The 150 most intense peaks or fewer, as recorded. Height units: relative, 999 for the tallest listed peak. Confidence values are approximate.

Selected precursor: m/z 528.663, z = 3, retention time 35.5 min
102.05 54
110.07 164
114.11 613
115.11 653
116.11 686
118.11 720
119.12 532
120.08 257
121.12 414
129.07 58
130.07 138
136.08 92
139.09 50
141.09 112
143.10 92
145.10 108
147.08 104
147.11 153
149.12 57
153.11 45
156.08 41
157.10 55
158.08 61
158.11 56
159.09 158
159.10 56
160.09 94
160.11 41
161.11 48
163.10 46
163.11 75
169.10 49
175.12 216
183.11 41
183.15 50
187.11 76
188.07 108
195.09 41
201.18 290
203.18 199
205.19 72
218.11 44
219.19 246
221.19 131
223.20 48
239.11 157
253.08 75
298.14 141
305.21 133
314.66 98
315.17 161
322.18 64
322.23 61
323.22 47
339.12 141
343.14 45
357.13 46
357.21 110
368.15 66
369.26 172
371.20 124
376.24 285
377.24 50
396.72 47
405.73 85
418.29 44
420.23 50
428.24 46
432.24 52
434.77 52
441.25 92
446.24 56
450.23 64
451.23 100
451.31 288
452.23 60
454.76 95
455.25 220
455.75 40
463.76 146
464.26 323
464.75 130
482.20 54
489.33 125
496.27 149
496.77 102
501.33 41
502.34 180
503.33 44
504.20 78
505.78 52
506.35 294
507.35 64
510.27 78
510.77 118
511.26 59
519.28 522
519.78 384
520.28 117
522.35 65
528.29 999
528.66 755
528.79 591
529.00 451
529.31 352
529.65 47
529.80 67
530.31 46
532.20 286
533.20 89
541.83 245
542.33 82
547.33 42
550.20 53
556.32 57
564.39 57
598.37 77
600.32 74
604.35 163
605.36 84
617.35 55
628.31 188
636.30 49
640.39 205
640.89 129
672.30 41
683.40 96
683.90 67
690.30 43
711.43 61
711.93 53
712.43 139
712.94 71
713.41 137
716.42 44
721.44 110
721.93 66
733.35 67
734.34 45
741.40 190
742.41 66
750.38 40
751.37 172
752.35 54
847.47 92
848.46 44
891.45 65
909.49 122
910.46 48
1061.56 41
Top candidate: [+304.2054]-K[+304.2054]MVDIITR
Chance of being right: 0.90
Modifications: an iTRAQ 8-plex tag on the N-terminus and an iTRAQ 8-plex tag on K1 | Molecular formula: C56[13C]14H126N18[15N]2O18S | Theoretical neutral mass: 1582.9690 Da | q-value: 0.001 | Source protein: Small ribosomal subunit protein eS1 (C7M84_002597, A0A3R7MJX1) | Residues: 170-177
Fragment ions:
- 114.11: reporter ion
- 115.11: reporter ion
- 116.11: reporter ion
- 118.11: reporter ion
- 119.12: reporter ion
- 121.12: reporter ion
- 175.12: y1
- 369.26: b1++
- 434.77: b2++
- 502.34: y4
- 541.83: b4++
- 542.33: b4++ 13C
- 598.37: b5++
- 617.35: y5
- 716.42: y6
- 847.47: y7

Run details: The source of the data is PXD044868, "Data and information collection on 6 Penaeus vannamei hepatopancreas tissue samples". The sample analysed here came from Penaeus vannamei. Sample conditions: material: hepatopancreas; treatment: white spot syndrome virus infection; time: 12 h post infection. The proteins underwent trypsin digestion. The mass spectrometer was Q Exactive HF.